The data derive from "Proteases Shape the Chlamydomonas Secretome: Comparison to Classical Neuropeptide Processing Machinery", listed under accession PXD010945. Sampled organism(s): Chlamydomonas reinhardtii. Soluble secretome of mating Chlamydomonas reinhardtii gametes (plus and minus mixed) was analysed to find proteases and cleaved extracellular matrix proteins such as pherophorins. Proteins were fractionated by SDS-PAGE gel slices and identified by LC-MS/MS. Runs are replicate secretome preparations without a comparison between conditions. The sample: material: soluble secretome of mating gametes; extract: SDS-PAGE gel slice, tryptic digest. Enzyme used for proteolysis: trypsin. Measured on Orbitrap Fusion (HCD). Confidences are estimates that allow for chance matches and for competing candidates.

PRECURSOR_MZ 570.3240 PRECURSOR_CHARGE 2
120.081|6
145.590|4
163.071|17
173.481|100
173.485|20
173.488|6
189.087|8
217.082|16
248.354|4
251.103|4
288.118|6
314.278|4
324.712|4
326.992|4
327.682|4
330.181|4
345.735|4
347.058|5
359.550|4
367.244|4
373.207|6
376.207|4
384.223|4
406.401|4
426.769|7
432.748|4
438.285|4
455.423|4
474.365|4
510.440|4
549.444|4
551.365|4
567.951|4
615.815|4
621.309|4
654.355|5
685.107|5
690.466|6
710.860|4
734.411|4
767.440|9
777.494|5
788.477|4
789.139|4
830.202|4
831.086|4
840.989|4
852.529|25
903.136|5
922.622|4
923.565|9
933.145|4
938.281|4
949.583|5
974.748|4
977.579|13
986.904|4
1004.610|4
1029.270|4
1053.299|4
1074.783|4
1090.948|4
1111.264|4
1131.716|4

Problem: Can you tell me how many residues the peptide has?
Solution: Residue count: 11.

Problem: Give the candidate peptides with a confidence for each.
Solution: TDAPLRLPISG
Certainty: almost certain

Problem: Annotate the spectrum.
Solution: y2 at 163.071; a2 at 189.087; b2 at 217.082; b3 at 288.118; b6 2+ at 327.682; internal PLR at 367.244; y4 at 373.207; b7 2+ at 384.223; y8 2+ at 426.769; b8 2+ at 432.748; internal APLR at 438.285; b6 at 654.355; internal PLRLPI at 690.466; b7 at 767.440; y8 at 852.529; y9 at 923.565; a9 at 949.583; b9 at 977.579

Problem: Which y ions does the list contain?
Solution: y2, y4, y8 and y9.

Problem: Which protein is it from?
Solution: Elongation factor Tu, chloroplastic (CHLRE_12g498600v5, A0A2K3D3E1), residues 294 to 304; number of other genes with the same peptide: 2.

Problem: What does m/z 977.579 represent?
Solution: Assignment for m/z 977.579: b9, i.e. the first 9 residues (TDAPLRLPI), charge 1+.